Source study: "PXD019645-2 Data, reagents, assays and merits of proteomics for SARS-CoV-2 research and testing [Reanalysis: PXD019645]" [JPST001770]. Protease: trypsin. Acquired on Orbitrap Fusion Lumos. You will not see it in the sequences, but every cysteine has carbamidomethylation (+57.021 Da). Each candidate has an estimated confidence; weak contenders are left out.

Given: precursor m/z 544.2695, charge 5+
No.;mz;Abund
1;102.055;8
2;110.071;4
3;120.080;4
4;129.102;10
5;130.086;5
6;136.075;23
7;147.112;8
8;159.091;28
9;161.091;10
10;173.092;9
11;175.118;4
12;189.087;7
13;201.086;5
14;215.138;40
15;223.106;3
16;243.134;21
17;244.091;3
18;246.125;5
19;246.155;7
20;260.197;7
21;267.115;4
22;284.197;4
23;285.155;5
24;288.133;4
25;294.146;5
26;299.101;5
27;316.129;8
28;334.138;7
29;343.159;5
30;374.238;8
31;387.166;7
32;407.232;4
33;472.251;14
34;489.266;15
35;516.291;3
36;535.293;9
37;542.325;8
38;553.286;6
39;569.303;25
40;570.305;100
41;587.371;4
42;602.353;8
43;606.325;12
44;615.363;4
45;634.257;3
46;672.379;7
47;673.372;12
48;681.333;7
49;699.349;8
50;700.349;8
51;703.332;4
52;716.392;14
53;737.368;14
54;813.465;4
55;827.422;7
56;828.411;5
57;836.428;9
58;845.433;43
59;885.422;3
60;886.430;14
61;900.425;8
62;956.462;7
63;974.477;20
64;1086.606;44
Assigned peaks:
* 147.112 = y(1) +K
* 161.091 = y(3)++ +SS
* 703.332 = y(7)
* 634.257 = b(6)
* 129.102 = y(1)-H2O
* 130.086 = y(1)-NH3
* 102.055 = imm. E
* 110.071 = imm. H
* 120.080 = imm. F
Best hit: [-17.0265]-QHQGAEHPQPHTLFVGGLPASSHSSK
Confidence: 45%
Observed mass: 2716.311 Da